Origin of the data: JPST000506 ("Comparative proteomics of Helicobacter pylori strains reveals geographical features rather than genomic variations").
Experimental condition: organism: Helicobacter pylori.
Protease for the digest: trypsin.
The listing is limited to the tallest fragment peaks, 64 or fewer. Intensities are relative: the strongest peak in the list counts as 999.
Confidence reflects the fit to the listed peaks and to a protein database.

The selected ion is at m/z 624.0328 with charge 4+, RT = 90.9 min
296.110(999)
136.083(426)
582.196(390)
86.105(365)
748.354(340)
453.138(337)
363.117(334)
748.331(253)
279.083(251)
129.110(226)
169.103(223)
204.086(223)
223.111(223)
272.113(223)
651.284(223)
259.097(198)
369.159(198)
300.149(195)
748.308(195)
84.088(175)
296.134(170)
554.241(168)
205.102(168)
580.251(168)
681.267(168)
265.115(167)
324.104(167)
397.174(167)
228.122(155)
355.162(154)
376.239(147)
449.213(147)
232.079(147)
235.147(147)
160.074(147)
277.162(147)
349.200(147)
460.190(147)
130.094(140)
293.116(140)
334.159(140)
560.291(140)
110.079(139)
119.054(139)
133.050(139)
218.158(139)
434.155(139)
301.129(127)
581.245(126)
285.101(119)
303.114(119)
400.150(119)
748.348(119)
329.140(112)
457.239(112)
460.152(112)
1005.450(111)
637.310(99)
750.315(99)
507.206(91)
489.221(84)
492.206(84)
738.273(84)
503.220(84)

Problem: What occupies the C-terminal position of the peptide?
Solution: K = lysine.

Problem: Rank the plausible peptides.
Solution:
* C[+57.0215]YEEVGSQAISYTTGVPAMC[+57.0215]AAK, probability 0.99

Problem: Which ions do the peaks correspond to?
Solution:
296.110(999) a(2)+
136.083(426) ?
582.196(390) b(4)+
86.105(365) ?
748.354(340) ?
453.138(337) b(3)+
363.117(334) int(AMC[+57.0215])
748.331(253) ?
279.083(251) ?
129.110(226) ?
169.103(223) ?
204.086(223) ?
223.111(223) ?
272.113(223) ?
651.284(223) y(6)+
259.097(198) ?
369.159(198) ?
300.149(195) ?
748.308(195) ?
84.088(175) ?
296.134(170) ?
554.241(168) ?
205.102(168) ?
580.251(168) y(5)+
681.267(168) b(5)+
265.115(167) ?
324.104(167) b(2)+
397.174(167) ?
228.122(155) ?
355.162(154) ?
376.239(147) ?
449.213(147) y(4)+
232.079(147) ?
235.147(147) ?
160.074(147) ?
277.162(147) ?
349.200(147) ?
460.190(147) ?
130.094(140) ?
293.116(140) ?
334.159(140) ?
560.291(140) ?
110.079(139) ?
119.054(139) ?
133.050(139) ?
218.158(139) y(2)+
434.155(139) int(AMC[+57.0215]A)
301.129(127) ?
581.245(126) y(5)+ 13C
285.101(119) ?
303.114(119) int(C[+57.0215]AA)
400.150(119) ?
748.348(119) y(7)+
329.140(112) ?
457.239(112) ?
460.152(112) ?
1005.450(111) y(10)+
637.310(99) ?
750.315(99) ?
507.206(91) ?
489.221(84) ?
492.206(84) ?
738.273(84) b(6)+
503.220(84) ?

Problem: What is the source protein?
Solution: Saccharopine dehydrogenase (B0X64_08450, A0A2A6UY84, Helicobacter pylori), residues 334 to 356; the same sequence is also encoded elsewhere (other genes: 40).

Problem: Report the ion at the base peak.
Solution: Identity of m/z 296.110: a(2)+ - the first 2 residues (CY), charge 1+, minus CO.

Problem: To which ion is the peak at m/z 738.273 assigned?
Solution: Ion b(6)+ is the peak at m/z 738.273: the first 6 residues (CYEEVG), charge 1+.

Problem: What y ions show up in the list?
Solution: y2, y4, y5, y6, y7 and y10.